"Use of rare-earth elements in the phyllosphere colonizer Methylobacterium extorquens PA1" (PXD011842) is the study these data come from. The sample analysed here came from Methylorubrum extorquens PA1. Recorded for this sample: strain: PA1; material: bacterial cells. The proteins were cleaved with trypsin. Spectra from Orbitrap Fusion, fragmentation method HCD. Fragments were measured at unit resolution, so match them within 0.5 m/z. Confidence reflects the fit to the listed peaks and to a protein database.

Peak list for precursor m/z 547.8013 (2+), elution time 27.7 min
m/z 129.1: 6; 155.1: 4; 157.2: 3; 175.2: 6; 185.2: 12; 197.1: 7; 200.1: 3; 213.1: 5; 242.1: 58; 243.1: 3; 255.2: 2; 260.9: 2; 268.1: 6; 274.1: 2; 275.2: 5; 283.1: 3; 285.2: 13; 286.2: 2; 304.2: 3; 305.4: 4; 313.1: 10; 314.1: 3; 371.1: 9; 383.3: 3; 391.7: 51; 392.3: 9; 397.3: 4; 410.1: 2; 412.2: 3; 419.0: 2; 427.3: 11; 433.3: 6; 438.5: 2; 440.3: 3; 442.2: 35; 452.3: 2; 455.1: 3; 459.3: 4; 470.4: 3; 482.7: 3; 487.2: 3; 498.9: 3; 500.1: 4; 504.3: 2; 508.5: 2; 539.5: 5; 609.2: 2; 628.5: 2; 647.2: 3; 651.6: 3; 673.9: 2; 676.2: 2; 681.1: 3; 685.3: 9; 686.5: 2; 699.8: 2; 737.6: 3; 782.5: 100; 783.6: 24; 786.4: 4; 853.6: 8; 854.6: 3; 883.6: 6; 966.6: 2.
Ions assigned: 175.2 y1; 274.1 y2; 371.1 y3; 685.3 y6; 782.5 y7; 391.7 y7^2; 853.6 y8; 427.3 y8^2; 966.6 y9; 129.1 b2; 242.1 b3; 313.1 b4; 157.2 y1-H2O; 392.3 b5-H2O; 285.2 a4; 686.5 y6+i; 783.6 y7+i; 854.6 y8+i
Leading candidate: GALAPGQEPVR
Probability correct: 99%
PTMs: none | Molecular formula: C47H79N15O15 | Calculated monoisotopic mass: 1093.5880 Da | Precursor mass error: +0.0 ppm | Backbone bonds with an ion: 7 of 10 | Precursor neutral mass: 1093.588 Da